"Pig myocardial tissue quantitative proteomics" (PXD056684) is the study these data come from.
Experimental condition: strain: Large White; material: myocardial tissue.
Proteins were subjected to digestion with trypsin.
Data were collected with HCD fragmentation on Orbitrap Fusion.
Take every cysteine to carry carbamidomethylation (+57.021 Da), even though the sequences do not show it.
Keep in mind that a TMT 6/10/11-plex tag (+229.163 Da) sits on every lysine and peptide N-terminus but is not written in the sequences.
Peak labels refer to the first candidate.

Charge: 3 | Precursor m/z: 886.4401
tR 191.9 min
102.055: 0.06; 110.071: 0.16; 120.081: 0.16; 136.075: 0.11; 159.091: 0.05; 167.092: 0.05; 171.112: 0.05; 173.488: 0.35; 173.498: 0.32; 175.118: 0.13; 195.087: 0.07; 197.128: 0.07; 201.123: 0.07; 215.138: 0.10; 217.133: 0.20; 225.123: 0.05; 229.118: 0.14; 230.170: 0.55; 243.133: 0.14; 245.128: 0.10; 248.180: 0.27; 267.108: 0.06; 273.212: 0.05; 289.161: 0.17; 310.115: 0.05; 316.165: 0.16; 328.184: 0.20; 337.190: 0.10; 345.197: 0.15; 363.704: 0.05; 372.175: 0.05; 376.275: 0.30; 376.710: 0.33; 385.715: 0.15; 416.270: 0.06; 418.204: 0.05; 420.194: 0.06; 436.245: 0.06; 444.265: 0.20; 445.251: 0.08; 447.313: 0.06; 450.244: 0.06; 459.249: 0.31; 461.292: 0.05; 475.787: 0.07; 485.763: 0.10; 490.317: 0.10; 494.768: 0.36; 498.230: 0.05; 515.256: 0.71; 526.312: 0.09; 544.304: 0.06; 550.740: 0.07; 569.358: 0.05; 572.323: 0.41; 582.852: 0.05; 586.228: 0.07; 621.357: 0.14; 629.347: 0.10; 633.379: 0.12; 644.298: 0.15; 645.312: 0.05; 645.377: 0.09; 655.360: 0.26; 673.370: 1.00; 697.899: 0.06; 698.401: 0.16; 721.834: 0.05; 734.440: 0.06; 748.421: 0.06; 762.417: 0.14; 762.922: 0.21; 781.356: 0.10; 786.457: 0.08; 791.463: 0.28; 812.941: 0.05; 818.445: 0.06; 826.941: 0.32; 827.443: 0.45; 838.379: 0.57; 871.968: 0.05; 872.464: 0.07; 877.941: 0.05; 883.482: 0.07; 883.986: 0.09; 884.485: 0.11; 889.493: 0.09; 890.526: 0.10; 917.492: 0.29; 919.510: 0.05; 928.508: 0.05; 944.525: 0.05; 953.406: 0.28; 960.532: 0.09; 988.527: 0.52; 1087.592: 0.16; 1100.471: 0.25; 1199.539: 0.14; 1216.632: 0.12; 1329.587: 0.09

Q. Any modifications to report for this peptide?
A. No, there is none to report.

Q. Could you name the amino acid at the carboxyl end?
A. Arginine, symbol R.

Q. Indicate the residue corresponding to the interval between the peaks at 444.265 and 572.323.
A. The distance between the peaks is 128.058, which fits the residue mass of glutamine (Q), 128.059.

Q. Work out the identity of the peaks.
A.
- y1, 175.118
- y3, 289.161
- y4, 418.204
- y5, 515.256
- y6, 644.298
- y7, 781.356
- y8, 838.379
- y9, 953.406
- y10, 1100.471
- y10 2+, 550.740
- y11, 1199.539
- b1, 345.197
- b2, 444.265
- b3, 572.323
- b4, 673.370
- b6, 917.492
- b7, 988.527
- b8, 1087.592
- b9, 1216.632
- y5-NH3, 498.230
- b4-H2O, 655.360
- a2, 416.270
- a4, 645.377
- a6, 889.493
- a7, 960.532
- internal DGH, 310.115
- internal PFA, 316.165
- internal ELE, 372.175
- Imm-E, 102.055
- Imm-H, 110.071
- Imm-F, 120.081
- tag ion, 230.170

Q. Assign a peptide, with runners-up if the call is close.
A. DVQTPFAVELEVFDGHEPEGGR
Confidence: firm
Likely interfering peptide: FKSETITEEELVGLMNK, 3+, precursor 885.83. Ions: y1 376.275, y2 490.317, y3 621.357, y4 734.440, y5 791.463, y6 890.526